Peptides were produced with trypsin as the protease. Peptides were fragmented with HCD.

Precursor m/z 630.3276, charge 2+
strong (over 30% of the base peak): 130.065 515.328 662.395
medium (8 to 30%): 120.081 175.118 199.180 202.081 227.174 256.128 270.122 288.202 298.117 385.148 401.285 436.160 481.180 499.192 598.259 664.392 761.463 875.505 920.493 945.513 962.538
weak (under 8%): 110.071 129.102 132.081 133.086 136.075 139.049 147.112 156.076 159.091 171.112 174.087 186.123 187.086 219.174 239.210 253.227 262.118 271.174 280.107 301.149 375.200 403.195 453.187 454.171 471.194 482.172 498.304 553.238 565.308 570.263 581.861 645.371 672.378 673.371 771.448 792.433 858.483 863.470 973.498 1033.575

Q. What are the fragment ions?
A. y1 +R (175.118), y2 +L (288.202), y3 +I (401.285), y4 +N (515.328), y5 +F (662.395), y6 +V (761.463), y7 +N (875.505), y8 +S (962.538), b2 +[-17.0265]-QW (298.117), b3 +S (385.148), b4 +N (499.192), b5 +V (598.259), y2-NH3 (271.174), y4-NH3 (498.304), y5-NH3 (645.371), y7-NH3 (858.483), y8-NH3 (945.513), b2-H2O (280.107), b4-H2O (481.180), a2 (270.122), a4 (471.194), a5 (570.263), SN-CO internal (174.087), IL-CO internal (199.180), SN internal (202.081), IL internal (227.174), FN internal (262.118), SNV internal (301.149), FNI internal (375.200), Imm-F (120.081), Imm-W (159.091)

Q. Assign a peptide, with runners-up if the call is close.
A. [-17.0265]-QWSNVFNILR [0.99]

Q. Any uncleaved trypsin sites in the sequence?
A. None.

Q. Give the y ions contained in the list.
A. y1, y2, y3, y4, y5, y6, y7 and y8.

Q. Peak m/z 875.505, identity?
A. It is y7 at m/z 875.505: the last 7 residues (NVFNILR), charge 1+.